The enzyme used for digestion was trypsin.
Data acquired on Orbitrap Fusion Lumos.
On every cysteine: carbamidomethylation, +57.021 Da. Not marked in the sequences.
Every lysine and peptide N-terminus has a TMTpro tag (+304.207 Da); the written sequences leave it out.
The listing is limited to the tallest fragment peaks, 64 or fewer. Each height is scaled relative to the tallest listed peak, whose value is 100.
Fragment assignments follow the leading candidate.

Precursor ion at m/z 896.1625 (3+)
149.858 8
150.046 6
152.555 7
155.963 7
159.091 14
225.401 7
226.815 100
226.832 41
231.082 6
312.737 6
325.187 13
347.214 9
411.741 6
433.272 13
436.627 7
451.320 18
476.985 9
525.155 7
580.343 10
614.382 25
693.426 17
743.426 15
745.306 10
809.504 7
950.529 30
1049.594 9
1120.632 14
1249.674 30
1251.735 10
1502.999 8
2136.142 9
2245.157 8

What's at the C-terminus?
Lysine (K)

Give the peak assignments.
y1 +K (451.320); y2 +Y (614.382); y3 +E (743.426); y8 (1251.735); b1 +Q (433.272); b2 +F (580.343); b3 +L (693.426); b5 +EQ (950.529); b6 +V (1049.594); b7 +A (1120.632); b8 +E (1249.674); internal-PVQ (325.187); immonium W (159.091)

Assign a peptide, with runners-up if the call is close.
QFLEQVAEWPVQALEYK, 99%

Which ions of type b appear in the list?
b1, b2, b3, b5, b6, b7 and b8.

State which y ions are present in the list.
y1, y2, y3 and y8.